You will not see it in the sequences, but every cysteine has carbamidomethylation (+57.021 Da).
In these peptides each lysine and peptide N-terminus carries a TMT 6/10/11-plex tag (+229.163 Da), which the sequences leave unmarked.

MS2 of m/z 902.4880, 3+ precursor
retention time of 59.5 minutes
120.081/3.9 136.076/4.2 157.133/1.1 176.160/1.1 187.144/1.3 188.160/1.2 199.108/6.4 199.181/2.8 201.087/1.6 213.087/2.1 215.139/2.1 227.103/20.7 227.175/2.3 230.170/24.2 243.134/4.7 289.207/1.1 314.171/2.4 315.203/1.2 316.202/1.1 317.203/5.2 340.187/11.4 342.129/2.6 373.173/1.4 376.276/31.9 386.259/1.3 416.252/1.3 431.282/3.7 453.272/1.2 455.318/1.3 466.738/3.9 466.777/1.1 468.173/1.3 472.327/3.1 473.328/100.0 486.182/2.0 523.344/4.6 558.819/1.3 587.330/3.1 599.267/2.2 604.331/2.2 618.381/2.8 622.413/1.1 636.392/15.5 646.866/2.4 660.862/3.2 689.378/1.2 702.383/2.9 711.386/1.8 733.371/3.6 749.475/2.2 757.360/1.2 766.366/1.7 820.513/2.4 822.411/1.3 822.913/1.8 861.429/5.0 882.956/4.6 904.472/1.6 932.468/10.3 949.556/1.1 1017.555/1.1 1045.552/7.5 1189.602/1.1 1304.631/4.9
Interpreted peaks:
y1: 376.28
y2: 473.33
y3: 636.39
y4: 749.48
y5: 820.51
y6: 949.56
b1: 317.20
b3: 604.33
b4: 733.37
b5: 861.43
b6: 932.47
b7: 1045.55
b9: 1189.60
b10: 1304.63
y2-18: 455.32
y3-18: 618.38
a1: 289.21
a2: 386.26
a6: 904.47
a7: 1017.56
int PE-28: 199.11
int LL-28: 199.18
int EA: 201.09
int DP: 213.09
int EL-28: 215.14
int PE: 227.10
int LL: 227.18
int EL: 243.13
int LEA: 314.17
int PEL: 340.19
int DPE: 342.13
int IGSD: 373.17
int PELL: 453.27
immonium Y: 136.08
whole tag: 230.17
Best match: SPW(kyn)EQAIGSDPELLEALYPK
Probability: 90%
Formula: C118[13C]8H195N25[15N]2O38
Precursor mass error: +2.1 ppm
Protein's organism: Mus musculus

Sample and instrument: The sample was taken from Mus musculus. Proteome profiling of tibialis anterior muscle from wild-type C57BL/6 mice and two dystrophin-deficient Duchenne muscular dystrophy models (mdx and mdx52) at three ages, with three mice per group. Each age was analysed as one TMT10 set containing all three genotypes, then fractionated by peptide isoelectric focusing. Recorded for this sample: strain: C57BL/6 background; material: tibialis anterior muscle; health: mixed: healthy and Duchenne muscular dystrophy models; time: 16 weeks of age; multiplexed genotypes: wild type, mdx, mdx52 (3 mice each); fraction: IEF fraction 17. The enzyme used for digestion was trypsin. How were the spectra acquired? On Q Exactive, using HCD.